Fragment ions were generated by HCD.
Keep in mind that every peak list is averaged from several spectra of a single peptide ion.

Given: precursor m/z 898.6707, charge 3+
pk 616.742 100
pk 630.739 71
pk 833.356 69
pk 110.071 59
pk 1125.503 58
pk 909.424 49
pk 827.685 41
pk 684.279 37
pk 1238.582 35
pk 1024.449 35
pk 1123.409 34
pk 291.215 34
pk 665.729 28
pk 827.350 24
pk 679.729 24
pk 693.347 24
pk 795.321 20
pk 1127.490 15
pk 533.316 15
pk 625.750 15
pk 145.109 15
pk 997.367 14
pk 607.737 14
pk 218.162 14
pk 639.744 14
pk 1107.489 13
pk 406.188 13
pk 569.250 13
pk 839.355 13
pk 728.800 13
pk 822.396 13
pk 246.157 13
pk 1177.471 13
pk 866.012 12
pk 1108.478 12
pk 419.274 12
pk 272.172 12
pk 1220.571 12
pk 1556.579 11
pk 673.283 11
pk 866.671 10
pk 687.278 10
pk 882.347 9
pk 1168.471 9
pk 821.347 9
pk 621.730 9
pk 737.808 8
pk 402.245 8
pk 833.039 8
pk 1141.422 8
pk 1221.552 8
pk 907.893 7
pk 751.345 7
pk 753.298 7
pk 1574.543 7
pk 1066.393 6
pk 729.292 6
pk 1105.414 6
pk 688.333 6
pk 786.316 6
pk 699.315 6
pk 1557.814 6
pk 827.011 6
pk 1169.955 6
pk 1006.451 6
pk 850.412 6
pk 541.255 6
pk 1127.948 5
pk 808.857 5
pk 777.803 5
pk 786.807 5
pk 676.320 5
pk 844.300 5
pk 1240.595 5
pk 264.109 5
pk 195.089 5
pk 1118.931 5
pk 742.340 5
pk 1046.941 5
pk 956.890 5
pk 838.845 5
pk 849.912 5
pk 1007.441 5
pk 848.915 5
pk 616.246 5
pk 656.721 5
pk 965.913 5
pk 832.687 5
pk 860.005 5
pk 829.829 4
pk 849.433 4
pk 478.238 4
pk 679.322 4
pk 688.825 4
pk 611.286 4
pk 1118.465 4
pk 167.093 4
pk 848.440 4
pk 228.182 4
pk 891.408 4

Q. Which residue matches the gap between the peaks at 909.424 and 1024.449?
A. The residue mass of aspartate (D) is 115.027, which matches the gap of 115.025.

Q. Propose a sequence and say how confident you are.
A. (+144.10)-TC(+57.02)YDS(+79.97)EDS(+79.97)GHLTDSEC(+57.02)NQK(+144.10), 85% / (+144.10)-TC(+57.02)YDS(+79.97)EDSGHLT(+79.97)DSEC(+57.02)NQK(+144.10), 15%

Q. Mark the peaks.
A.
imm H: 110.071
intact tag: 145.109
internal-GH-CO: 167.093
internal-GH: 195.089
a1: 218.162
b1: 246.157
y1: 291.215
y2-NH3: 402.245
b2: 406.188
y2: 419.274
y3: 533.316
a3: 541.255
b3: 569.250
y9-NH3^2+: 611.286
y4-NH3: 676.320
y10-H2O^2+: 679.322
b10-H3PO4^2+: 679.729
b4: 684.279
y4: 693.347
y12-H3PO4^2+: 751.345
b5-H3PO4: 753.298
y13-H3PO4^2+: 808.857
y5: 822.396
b13-H3PO4^2+: 844.300
parent-H3PO4^3+: 866.012
b6-H3PO4: 882.347
y6-H2O: 891.408
y6: 909.424
b7-H3PO4: 997.367
y7: 1024.449
y8-H2O: 1107.489
y8-NH3: 1108.478
y8: 1125.503
y9-H2O: 1220.571
y9-NH3: 1221.552
y9: 1238.582